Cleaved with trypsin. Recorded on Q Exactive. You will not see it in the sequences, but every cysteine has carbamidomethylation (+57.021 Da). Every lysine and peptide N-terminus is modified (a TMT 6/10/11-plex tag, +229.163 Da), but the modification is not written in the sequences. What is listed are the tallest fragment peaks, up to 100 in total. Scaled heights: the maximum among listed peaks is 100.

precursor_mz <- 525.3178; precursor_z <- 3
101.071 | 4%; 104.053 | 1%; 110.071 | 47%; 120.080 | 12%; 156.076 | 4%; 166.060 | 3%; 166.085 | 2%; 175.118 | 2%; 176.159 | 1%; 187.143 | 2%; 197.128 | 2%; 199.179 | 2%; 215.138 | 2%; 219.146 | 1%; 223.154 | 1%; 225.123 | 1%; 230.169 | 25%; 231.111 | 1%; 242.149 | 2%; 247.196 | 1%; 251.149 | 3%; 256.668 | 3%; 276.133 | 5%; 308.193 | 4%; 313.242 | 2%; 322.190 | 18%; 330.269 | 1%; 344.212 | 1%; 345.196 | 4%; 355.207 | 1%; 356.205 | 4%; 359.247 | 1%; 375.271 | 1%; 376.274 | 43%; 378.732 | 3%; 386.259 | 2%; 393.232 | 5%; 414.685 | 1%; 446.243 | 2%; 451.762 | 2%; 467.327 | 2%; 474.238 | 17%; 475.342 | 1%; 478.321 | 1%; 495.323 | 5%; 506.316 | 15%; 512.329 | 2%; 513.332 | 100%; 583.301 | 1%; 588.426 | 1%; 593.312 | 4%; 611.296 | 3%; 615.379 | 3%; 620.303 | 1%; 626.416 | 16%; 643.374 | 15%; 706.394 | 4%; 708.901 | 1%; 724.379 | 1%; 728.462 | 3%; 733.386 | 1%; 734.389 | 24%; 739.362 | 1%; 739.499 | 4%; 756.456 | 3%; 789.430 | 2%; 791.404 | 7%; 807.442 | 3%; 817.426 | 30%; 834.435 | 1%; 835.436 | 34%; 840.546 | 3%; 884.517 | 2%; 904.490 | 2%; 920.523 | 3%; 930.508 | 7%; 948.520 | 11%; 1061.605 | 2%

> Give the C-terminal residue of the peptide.
Residue: lysine (K).

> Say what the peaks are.
y1 376.27; y2 513.33; y3 626.42; y4 739.50; y5 840.55; y8++ 615.38; b1 345.20; b2 474.24; b4 734.39; b5 835.44; b6 948.52; b7 1061.61; y1-NH3 359.25; y2-H2O 495.32; b5-H2O 817.43; b6-H2O 930.51; a2 446.24; a3 593.31; a4 706.39; a5 807.44; a6 920.52; internal LT-CO 187.14; internal LT-H2O 197.13; internal LT 215.14; internal IH-CO 223.15; internal IH 251.15; H immonium 110.07; F immonium 120.08; tag ion 230.17

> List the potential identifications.
DEFLTLIHK
Posterior probability: 0.99
Alternatives: none close

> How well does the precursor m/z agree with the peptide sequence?
Against the calculated m/z of 525.3167, the error is +2.2 ppm.

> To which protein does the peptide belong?
GTP cyclohydrolase 1 (NEMVEDRAFT_v1g199909, A7RNY6), residues 197 to 205.

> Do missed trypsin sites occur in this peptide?
The peptide contains none.